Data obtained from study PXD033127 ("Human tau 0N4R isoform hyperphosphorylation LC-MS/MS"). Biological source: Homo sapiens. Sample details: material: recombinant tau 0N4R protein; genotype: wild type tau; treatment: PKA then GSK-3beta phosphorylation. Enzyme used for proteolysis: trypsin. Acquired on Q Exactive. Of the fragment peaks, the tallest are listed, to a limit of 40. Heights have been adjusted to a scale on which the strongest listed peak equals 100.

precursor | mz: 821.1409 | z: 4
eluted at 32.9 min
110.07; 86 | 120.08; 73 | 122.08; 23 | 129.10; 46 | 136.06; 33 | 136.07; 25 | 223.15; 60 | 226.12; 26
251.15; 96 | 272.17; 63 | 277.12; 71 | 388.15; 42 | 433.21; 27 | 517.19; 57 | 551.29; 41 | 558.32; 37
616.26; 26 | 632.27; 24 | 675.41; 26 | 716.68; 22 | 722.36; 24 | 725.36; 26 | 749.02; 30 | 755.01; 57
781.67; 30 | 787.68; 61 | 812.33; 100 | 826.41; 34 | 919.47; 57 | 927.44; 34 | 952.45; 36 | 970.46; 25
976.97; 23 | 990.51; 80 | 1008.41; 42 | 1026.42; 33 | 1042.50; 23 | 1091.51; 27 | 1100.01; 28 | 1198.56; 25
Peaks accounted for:
ion	m/z
imm(H)	110.07
y(1)-H2O	129.10
a(2)	223.15
int. PQ	226.12
b(2)	251.15
b(9)-H2O²⁺	433.21
b(5)	551.29
y(6)-H2O	558.32
y(7)	675.41
b(7)	725.36
b(8)	826.41
y(9)	919.47
y(18)²⁺	927.44
b(10)-H2O	952.45
b(10)	970.46
y(19)²⁺	976.97
y(10)	990.51
y(20)²⁺	1042.50
y(21)²⁺	1100.01
b(12)	1198.56
Candidate peptides:
#1 HLSNVSSTGSIDMVDSPQLATLADEVSASLAK and a calcium ion in place of two protons (+37.947 Da), position not fixed by the fragments, 40%
#2 something else, 60%
Measured neutral mass: 3280.534 Da